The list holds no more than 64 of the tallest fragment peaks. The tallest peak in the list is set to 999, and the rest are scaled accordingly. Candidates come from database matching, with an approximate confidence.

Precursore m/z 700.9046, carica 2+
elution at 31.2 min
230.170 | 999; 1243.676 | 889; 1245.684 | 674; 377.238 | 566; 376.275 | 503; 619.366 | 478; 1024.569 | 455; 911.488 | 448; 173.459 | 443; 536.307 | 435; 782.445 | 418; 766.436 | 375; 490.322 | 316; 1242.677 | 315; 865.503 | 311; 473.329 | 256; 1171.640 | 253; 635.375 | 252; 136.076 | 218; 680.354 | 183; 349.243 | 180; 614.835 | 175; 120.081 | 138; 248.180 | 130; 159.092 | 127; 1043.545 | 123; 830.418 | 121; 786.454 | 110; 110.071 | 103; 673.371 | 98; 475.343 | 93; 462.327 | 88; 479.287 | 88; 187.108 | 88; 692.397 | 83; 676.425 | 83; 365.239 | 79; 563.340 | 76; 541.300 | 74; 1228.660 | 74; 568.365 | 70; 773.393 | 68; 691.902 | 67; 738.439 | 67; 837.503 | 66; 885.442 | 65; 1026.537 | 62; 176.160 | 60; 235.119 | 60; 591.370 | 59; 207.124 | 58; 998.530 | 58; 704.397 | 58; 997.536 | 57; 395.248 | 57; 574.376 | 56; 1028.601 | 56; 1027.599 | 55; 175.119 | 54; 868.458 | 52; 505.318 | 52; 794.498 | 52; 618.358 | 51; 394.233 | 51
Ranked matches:
1) [+229.1629]-FIEFVC[+57.0215]K[+229.1629]: 0.99
Molecular formula: C61[13C]8H107N11[15N]2O15S | Calculated mass: 1399.7939 Da | Precursor error: +0.5 ppm | Protein's organism: Homo sapiens
Fragment matches:
m/z 120.081: imm(F)
m/z 230.170: cleaved tag
m/z 349.243: a1
m/z 376.275: y1
m/z 377.238: b1
m/z 462.327: a2
m/z 490.322: b2
m/z 536.307: y2
m/z 591.370: a3
m/z 619.366: b3
m/z 635.375: y3
m/z 691.902: parent-H2O^2
m/z 692.397: parent-NH3^2
m/z 738.439: a4
m/z 766.436: b4
m/z 782.445: y4
m/z 837.503: a5
m/z 865.503: b5
m/z 911.488: y5
m/z 1024.569: y6
Probably co-isolated: [+229.1629]-AGSVELLGAMAYC[+57.0215]APK[+229.1629]/3 at m/z 699.38, with y2 473.329, b5 673.371, y4 704.397, b6 786.454, b9 1027.599

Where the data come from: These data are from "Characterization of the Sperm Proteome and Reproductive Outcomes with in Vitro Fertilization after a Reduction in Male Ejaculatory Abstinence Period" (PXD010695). Species: Homo sapiens. The sample: material: sperm from semen; clinical group: normal. The sample was digested using trypsin. MS instrument: Orbitrap Fusion | fragmentation: HCD.